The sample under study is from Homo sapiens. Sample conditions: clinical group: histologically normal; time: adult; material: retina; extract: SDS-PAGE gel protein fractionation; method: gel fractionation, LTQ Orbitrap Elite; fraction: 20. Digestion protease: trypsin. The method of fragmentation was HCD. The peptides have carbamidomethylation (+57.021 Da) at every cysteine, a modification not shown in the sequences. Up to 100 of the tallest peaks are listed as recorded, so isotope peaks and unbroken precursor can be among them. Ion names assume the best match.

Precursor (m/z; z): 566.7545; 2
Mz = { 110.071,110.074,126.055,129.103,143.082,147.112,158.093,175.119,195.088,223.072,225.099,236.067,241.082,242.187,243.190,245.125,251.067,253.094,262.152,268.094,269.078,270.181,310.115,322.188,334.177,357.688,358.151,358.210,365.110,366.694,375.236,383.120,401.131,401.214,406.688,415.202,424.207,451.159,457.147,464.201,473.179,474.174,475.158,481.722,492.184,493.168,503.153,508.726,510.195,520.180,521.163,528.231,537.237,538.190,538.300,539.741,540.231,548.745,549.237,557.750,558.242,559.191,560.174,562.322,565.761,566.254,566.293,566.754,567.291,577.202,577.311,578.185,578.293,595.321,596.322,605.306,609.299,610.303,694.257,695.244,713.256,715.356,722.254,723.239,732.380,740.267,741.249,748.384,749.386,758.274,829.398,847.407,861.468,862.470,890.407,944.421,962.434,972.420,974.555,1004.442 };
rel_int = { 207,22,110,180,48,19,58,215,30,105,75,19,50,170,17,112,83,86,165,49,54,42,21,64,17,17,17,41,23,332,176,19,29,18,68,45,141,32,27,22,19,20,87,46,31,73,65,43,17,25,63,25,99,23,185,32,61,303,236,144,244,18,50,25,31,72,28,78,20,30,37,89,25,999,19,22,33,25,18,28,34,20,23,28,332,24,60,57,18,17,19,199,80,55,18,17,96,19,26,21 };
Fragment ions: 175.119 -> y1; 262.152 -> y2; 375.236 -> y3; 538.300 -> y4; 595.321 -> y5; 732.380 -> y6; 366.694 -> y6²⁺; 847.407 -> y7; 424.207 -> y7²⁺; 962.434 -> y8; 481.722 -> y8²⁺; 401.131 -> b3; 538.190 -> b4; 758.274 -> b6; 158.093 -> y1-NH3; 245.125 -> y2-NH3; 358.210 -> y3-NH3; 577.311 -> y5-H2O; 578.293 -> y5-NH3; 715.356 -> y6-NH3; 357.688 -> y6-H2O²⁺; 829.398 -> y7-H2O; 415.202 -> y7-H2O²⁺; 944.421 -> y8-H2O; 268.094 -> b2-H2O; 269.078 -> b2-NH3; 383.120 -> b3-H2O; 520.180 -> b4-H2O; 521.163 -> b4-NH3; 577.202 -> b5-H2O; 578.185 -> b5-NH3; 740.267 -> b6-H2O; 741.249 -> b6-NH3; 143.082 -> a1; 510.195 -> a4; 557.750 -> precursor-H2O²⁺; 558.242 -> precursor-NH3²⁺; 566.754 -> precursor²⁺; 195.088 -> int HG; 225.099 -> int DH-CO; 253.094 -> int DH; 310.115 -> int DHG; 334.177 -> int GYI; 358.151 -> int HGY; 473.179 -> int DHGY; 110.071 -> immonium H; 596.322 -> y5 13C
Best hit: (ac)-QDDHGYISR
Confidence in the match: 0.99
Modifications: acetylation on the N-terminus
Mass error: -0.0 ppm
Share of listed intensity explained: 62%
Observed mass: 1131.494 Da
Order not fixed by the main ion series: none